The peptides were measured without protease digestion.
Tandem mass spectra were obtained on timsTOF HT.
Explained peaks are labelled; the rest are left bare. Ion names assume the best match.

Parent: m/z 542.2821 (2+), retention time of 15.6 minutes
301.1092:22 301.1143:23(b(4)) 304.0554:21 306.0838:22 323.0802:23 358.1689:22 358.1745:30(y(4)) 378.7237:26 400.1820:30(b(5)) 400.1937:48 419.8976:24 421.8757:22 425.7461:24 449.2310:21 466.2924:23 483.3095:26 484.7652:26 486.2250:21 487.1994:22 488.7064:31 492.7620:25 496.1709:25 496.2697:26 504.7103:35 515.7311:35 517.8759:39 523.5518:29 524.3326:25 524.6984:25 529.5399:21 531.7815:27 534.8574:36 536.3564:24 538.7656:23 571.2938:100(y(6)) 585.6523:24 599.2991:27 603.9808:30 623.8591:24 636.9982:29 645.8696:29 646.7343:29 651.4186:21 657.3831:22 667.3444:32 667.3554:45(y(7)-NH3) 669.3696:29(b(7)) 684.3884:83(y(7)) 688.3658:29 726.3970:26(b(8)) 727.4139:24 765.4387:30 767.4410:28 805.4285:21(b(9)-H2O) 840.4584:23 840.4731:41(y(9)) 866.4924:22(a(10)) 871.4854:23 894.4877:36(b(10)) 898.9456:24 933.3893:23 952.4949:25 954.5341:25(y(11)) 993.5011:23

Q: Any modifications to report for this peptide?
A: Yes, the peptide carries acetylation on the N-terminus.

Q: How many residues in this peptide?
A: 12 amino acid residues.

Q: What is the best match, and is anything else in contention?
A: (ac)-SGGGVIRGPAGN - confident, 99%

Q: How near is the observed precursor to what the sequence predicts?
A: Theoretical m/z 542.2807; mass error +2.6 ppm.

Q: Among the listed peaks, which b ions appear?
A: b4, b5, b7, b8 and b10.